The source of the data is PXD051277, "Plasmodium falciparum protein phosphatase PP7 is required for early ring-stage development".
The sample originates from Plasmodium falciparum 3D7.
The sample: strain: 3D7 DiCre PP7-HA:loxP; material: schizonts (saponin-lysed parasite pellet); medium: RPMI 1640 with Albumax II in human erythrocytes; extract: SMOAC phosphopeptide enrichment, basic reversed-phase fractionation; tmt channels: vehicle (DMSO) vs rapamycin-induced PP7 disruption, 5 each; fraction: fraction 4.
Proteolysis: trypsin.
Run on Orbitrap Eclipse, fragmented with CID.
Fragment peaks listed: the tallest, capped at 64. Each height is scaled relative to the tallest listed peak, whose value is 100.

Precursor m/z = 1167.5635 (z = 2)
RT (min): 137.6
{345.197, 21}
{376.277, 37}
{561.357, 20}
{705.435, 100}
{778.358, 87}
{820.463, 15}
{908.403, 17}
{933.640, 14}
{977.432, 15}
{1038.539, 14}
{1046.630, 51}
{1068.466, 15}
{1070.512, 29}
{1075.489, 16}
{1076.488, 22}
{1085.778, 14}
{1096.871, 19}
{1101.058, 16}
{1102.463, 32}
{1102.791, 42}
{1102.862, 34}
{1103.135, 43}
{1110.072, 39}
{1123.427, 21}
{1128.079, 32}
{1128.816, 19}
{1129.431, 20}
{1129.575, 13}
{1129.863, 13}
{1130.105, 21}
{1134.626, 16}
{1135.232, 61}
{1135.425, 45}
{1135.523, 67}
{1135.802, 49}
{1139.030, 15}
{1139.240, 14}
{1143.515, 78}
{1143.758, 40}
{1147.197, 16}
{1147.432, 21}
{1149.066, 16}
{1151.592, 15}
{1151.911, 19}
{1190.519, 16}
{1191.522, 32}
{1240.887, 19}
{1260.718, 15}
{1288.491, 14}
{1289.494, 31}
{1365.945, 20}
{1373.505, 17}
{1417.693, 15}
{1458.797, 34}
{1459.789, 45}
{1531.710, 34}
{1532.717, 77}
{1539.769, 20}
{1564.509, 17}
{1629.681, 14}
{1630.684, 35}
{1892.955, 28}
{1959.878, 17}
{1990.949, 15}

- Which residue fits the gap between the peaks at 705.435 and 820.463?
  The gap amounts to 115.028; the matching residue is aspartate (D) at residue mass 115.027.

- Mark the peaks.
  * 376.277 = y1 +K(+229.16)
* 705.435 = y4 +SLE
* 820.463 = y5 +D
* 1046.630 = y7 +LL
* 1260.718 = y9 +VD
* 345.197 = b1 +(+229.16)-D
* 778.358 = b5
* 1288.491 = b9
* 1629.681 = b12 +LLD
* 1458.797 = y11-H3PO4
* 1075.489 = b8-H3PO4
* 1190.519 = b9-H3PO4
* 1531.710 = b12-H3PO4
* 1459.789 = y11-H3PO4 13C

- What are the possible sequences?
  (+229.16)-DGNFDES(+79.97)VDLLDSLEK(+229.16), 99%

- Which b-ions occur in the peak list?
  b1, b5, b9 and b12.

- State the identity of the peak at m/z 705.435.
  m/z 705.435 is y4: the last 4 residues (SLEK), charge 1+.